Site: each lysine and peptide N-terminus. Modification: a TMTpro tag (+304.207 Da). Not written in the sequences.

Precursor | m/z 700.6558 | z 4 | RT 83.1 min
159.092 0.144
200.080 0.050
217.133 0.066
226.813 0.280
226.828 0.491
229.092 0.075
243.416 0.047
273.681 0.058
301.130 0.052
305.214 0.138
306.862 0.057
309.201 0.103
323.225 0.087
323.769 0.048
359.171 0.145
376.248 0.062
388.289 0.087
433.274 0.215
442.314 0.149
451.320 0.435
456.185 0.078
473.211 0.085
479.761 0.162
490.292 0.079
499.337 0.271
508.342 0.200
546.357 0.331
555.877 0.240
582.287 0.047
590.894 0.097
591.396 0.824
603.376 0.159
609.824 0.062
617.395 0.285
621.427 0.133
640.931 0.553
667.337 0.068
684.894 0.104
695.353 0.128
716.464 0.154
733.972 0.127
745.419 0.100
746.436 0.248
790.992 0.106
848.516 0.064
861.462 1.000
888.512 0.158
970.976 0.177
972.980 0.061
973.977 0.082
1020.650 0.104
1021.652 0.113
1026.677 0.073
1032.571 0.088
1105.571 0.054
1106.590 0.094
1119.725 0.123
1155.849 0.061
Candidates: {"QLAEDPFNNWVALNKK": 0.99}
Molecular formula: C110[13C]21H206N26[15N]6O34
Theoretical neutral mass: 2798.5901 Da
Precursor mass error: +1.4 ppm
Share of listed intensity explained: 56%
Bonds covered: 13 of 15
Observed mass: 2798.594 Da
Residues whose order the peaks leave open: P6-N8
Fragment annotation:
b5 861.462
y5++ 591.396
y6++ 640.931
y1 451.320
b2 546.357
b3 617.395
y3++ 499.337
b4 746.436
y4++ 555.877
b1 433.274
y2++ 442.314
int PFN 359.171
Imm-W 159.092
tag ion 305.214
y7++ 733.972
y8++ 790.992
int PFNN 473.211
int NN 229.092
int NW 301.130

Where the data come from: Proteins were cut into peptides with trypsin. For these measurements the instrument was Orbitrap Fusion Lumos.